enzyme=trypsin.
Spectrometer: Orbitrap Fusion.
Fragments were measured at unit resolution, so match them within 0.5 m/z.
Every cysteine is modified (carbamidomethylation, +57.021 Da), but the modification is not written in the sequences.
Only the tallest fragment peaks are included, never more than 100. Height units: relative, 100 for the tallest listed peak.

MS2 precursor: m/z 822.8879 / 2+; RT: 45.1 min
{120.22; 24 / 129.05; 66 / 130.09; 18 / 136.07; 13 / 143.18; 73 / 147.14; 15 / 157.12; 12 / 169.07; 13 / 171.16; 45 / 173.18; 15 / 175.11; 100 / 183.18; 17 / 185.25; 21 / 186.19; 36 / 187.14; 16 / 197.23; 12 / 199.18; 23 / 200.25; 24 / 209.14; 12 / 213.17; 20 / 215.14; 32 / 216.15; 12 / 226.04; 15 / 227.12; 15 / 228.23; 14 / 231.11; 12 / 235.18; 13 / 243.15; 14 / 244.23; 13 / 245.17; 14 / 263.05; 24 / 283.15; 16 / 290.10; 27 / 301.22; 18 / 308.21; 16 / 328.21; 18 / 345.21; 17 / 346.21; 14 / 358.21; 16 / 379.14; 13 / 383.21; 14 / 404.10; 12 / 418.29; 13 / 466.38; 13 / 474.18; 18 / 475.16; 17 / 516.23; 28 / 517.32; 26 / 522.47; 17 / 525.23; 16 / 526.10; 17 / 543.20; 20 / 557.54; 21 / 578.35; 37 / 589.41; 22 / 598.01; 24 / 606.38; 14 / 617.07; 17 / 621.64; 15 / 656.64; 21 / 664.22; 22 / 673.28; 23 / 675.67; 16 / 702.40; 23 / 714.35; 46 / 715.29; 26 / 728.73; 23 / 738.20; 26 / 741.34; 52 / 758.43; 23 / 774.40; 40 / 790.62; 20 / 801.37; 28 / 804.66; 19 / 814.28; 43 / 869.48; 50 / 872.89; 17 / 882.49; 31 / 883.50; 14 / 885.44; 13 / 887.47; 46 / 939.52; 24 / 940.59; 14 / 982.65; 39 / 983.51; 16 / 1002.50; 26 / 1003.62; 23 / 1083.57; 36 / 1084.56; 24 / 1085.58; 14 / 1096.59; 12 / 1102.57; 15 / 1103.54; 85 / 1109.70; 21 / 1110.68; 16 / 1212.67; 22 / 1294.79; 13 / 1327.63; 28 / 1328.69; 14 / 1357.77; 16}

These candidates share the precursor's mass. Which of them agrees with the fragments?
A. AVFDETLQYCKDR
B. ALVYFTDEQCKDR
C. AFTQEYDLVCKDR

Candidate A, AVFDETLQYCKDR.

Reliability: 0.99
Explained peaks: y1 = 175.11 | a2 = 143.18 | y5 = 741.34 | y6 = 869.48 | b8-NH3 = 887.47 | b2 = 171.16 | parent-H2O²⁺ = 814.28 | y7 = 982.65 | y4 = 578.35 | y8 = 1083.57 | y10 = 1327.63 | y2 = 290.10 | Imm-F = 120.22 | y8+i = 1084.56 | b7-H2O = 758.43 | y9 = 1212.67 | y7+i = 983.51 | y10+i = 1328.69 | y3 = 418.29 | Imm-Y = 136.07 | y1-H2O = 157.12